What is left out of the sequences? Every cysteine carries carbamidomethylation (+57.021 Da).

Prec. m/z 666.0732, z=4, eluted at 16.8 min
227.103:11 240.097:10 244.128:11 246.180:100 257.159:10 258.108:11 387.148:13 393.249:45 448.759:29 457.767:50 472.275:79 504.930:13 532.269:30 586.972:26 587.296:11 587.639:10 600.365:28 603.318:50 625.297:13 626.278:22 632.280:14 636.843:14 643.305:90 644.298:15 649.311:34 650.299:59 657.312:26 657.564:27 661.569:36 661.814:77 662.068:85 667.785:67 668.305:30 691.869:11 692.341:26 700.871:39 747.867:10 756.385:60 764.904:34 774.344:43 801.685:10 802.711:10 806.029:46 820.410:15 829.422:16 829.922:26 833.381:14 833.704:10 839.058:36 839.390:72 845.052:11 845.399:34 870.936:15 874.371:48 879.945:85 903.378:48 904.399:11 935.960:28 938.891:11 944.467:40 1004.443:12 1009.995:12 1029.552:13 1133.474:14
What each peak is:
m/z 227.103: PE internal
m/z 240.097: QE-H2O internal
m/z 244.128: N[Deamidated]K internal
m/z 246.180: y2
m/z 257.159: b2
m/z 258.108: QE internal
m/z 387.148: QEE internal
m/z 393.249: y7 2+
m/z 448.759: y8-H2O 2+
m/z 457.767: y8 2+
m/z 472.275: y4
m/z 586.972: y15 3+
m/z 600.365: y5
m/z 625.297: b5-H2O
m/z 626.278: b15 3+
m/z 636.843: y11 2+
m/z 643.305: b5
m/z 661.569: prec-H2O 4+
m/z 661.814: prec-NH3 4+
m/z 662.068: prec-NH3 4+ isotope
m/z 691.869: y12-H2O 2+
m/z 700.871: y12 2+
m/z 756.385: y13-NH3 2+
m/z 764.904: y13 2+
m/z 774.344: b6
m/z 806.029: b20 3+
m/z 820.410: y14-H2O 2+
m/z 829.422: y14 2+
m/z 829.922: y14 2+ isotope
m/z 839.058: b21 3+
m/z 839.390: b21 3+ isotope
m/z 845.052: y21 3+
m/z 870.936: y15-H2O 2+
m/z 874.371: b14 2+
m/z 879.945: y15 2+
m/z 903.378: b7
m/z 935.960: y16-NH3 2+
m/z 938.891: b15 2+
m/z 944.467: y16 2+
m/z 1004.443: b8
m/z 1009.995: y17 2+
m/z 1029.552: y9
m/z 1133.474: b9
What it could be:
1. KQEEQMETEQQN[Deamidated]KDEGKKPEVK 85%
2. KQEEQMETEQQ[Deamidated]NKDEGKKPEVK 10%
Calculated mass: 2660.2599 Da; Cleavages seen: 16 of 21; Source protein: PC4 and SFRS1-interacting protein (PSIP1, O75475); Protein positions: 317-338; Protein's organism: Homo sapiens; Measured neutral mass: 2660.264 Da

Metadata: Organism: Homo sapiens. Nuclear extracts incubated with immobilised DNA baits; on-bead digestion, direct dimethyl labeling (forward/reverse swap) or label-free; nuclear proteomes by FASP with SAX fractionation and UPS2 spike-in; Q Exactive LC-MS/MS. Sample conditions: material: peripheral blood mononuclear cell nuclear extract; treatment: none (nuclear proteome); extract: nuclear extract, FASP digest; method: label-free, SAX fractionation; fraction: SAX pH 8. The enzyme used for digestion was trypsin. Tandem mass spectra were obtained by HCD.